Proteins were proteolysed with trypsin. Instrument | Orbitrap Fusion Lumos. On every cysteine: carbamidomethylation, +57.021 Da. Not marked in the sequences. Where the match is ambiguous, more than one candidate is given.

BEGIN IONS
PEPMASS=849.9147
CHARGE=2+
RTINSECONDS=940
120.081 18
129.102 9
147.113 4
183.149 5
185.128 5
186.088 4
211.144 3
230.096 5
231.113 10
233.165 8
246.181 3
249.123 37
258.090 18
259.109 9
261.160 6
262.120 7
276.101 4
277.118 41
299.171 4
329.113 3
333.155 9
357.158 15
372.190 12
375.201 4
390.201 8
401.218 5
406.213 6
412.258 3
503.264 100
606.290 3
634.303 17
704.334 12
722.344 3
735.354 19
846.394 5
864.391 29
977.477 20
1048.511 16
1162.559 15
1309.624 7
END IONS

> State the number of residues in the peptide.
Peptide length = 14 residues.

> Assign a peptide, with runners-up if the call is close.
EFLFNAIETMPCVK [99%]

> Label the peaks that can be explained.
147.113: y1 +K, 246.181: y2 +V, 406.213: y3 +C, 503.264: y4 +P, 634.303: y5 +M, 735.354: y6 +T, 864.391: y7 +E, 977.477: y8 +I, 1048.511: y9 +A, 1162.559: y10 +N, 1309.624: y11 +F, 277.118: b2 +EF, 390.201: b3 +L, 722.344: b6 +FNA, 129.102: y1-H2O, 259.109: b2-H2O, 372.190: b3-H2O, 704.334: b6-H2O, 249.123: a2, 185.128: int AI, 186.088: int NA, 230.096: int PC-CO, 233.165: int FL-CO, 258.090: int PC, 261.160: int FL, 262.120: int FN, 299.171: int NAI, 333.155: int FNA, 357.158: int PCV, 375.201: int LFN, 120.081: imm. F

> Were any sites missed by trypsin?
No missed sites.

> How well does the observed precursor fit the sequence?
The deviation from the calculated m/z of 849.9151 is -0.5 ppm.

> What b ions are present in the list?
b2, b3 and b6.

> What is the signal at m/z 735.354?
The identity of the m/z 735.354 peak is y6: the last 6 residues (TMPCVK), charge 1+.